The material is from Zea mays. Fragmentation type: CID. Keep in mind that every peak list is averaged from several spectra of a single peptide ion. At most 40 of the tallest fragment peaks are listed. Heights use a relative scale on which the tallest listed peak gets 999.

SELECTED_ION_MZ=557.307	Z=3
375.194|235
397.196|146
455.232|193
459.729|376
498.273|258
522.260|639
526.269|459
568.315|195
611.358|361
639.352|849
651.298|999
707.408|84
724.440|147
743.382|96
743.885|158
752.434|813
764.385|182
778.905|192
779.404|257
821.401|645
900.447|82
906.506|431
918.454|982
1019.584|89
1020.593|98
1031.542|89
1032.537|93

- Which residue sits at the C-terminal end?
  R (arginine).

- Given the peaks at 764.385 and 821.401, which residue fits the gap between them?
  The difference is 57.016, which corresponds to glycine (G), residue mass 57.021.

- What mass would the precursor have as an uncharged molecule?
  By the relation M = (m/z − 1.00728) × 3, M is 1668.899 Da.

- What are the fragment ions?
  [(375.194, "y3 +AER"), (522.260, "y4 +F"), (651.298, "y5 +E"), (764.385, "y6 +L"), (821.401, "y7 +G"), (918.454, "y8 +P"), (459.729, "y8++"), (1031.542, "y9 +I"), (743.382, "y13++"), (778.905, "y14++ +A"), (526.269, "b5"), (639.352, "b6 +L"), (752.434, "b7 +I"), (906.506, "b9 +PG"), (1019.584, "b10 +L"), (900.447, "y8-H2O"), (498.273, "a5"), (611.358, "a6"), (724.440, "a7"), (397.196, "int PGLE"), (455.232, "int FGHL"), (743.885, "y13++ isotope"), (779.404, "y14++ isotope"), (1020.593, "b10 isotope"), (1032.537, "y9 isotope")]

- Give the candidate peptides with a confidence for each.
  LAFGHLIPGLEFAER 99%